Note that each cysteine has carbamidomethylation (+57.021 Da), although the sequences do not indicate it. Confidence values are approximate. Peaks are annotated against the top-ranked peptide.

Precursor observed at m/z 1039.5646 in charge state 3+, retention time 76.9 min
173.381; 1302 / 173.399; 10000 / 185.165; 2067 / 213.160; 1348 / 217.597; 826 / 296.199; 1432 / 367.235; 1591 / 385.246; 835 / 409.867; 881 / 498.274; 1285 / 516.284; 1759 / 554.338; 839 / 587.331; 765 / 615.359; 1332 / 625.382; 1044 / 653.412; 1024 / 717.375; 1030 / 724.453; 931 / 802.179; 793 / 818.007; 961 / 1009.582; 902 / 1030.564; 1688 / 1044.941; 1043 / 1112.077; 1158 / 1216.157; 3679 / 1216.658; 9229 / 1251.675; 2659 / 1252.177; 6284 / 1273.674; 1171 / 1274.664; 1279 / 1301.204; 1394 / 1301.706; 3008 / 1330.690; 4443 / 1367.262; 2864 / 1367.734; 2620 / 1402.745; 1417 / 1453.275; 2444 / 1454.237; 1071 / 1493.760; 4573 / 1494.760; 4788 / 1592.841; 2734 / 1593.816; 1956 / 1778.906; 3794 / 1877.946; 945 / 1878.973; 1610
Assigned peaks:
717.38 → y6
1030.56 → y9 +SLI
1216.66 → y10 +W
1273.67 → y11 +G
1330.69 → y12 +G
1493.76 → y13 +Y
1592.84 → y14 +V
1778.91 → y15 +W
1877.95 → y16 +V
1216.16 → y21^2+
1251.68 → y22^2+ +A
1301.20 → y23^2+ +V
213.16 → b2 +VL
385.25 → b4 +TA
516.28 → b5 +M
615.36 → b6 +V
296.20 → b3-H2O
367.24 → b4-H2O
498.27 → b5-H2O
185.17 → a2
554.34 → internal-PVLLM
653.41 → internal-PVLLMV
1252.18 → y22^2+ M+1
1301.71 → y23^2+ M+1
1494.76 → y13 M+1
Peptide candidates:
  VLTAMVAPVLLMVWVYGGWSLINFHATK: almost certain
PTMs: none
Backbone bonds with an ion: 14 of 27
Taxon: Ferrimicrobium acidiphilum
Measured neutral mass: 3115.672 Da
Residues whose order the peaks leave open: V1-L2, T3-A4, P8-M12, S20-I22, N23-K28

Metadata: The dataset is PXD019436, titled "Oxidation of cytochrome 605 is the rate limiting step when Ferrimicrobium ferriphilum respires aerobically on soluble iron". The sample was prepared from Ferrimicrobium acidiphilum DSM 19497. The digesting enzyme was trypsin. Fragmentation was carried out by HCD, with Orbitrap Fusion as the instrument.